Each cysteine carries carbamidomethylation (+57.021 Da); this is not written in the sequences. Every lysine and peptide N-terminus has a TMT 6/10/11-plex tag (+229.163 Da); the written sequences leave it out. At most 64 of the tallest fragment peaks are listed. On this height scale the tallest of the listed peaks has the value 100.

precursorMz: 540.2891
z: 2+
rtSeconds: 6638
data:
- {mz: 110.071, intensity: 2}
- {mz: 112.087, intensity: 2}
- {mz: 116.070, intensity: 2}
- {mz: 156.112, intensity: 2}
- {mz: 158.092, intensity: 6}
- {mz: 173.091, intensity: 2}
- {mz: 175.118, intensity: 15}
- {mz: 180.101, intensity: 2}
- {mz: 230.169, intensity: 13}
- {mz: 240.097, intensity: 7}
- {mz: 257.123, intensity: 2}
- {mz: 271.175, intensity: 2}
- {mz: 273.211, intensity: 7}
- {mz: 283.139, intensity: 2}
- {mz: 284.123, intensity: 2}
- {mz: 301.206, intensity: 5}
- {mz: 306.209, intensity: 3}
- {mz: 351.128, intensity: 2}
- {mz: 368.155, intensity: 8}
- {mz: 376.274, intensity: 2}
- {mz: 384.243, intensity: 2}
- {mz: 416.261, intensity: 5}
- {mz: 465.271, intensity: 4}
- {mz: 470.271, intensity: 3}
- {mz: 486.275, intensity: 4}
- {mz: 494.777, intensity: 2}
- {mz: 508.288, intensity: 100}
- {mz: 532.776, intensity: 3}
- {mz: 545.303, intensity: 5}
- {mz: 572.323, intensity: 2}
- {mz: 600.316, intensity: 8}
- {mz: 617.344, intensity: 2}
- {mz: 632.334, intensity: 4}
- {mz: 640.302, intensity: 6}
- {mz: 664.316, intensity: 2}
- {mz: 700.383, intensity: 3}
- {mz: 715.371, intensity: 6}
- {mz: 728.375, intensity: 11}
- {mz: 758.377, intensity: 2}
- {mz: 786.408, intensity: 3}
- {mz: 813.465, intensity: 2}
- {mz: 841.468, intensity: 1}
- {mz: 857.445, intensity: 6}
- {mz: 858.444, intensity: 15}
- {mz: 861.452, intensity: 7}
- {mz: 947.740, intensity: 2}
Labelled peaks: 175.118 [y1 +R] | 416.261 [y3 +QL] | 545.303 [y4 +E] | 632.334 [y5 +S] | 301.206 [b1 +A] | 664.316 [b4 +M[Oxidation]SE] | 158.092 [y1-NH3] | 271.175 [y2-NH3] | 715.371 [y6-CH4SO] | 384.243 [b2-CH4SO] | 600.316 [b4-CH4SO] | 728.375 [b5-CH4SO] | 273.211 [a1] | 508.288 [precursor-CH4SO²⁺] | 112.087 [immonium R-NH3] | 230.169 [cleaved tag]
What it could be:
1) AM[Oxidation]SEQLR (99%)
Precursor error: -0.7 ppm
Intensity explained: 64%
Cleavages seen: 5 of 6
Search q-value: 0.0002
From protein: Uncharacterized protein (CHLRE_01g034500v5, A0A2K3E742)
Position in protein: 3369-3375
Precursor neutral mass: 1078.564 Da
Order not fixed by the main ion series: Q5-L6

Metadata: The analysed material came from Chlamydomonas reinhardtii. Sample conditions: method: TMT 6-plex, Q Exactive Plus. Enzymatic digestion was performed using trypsin. Dissociation method: HCD.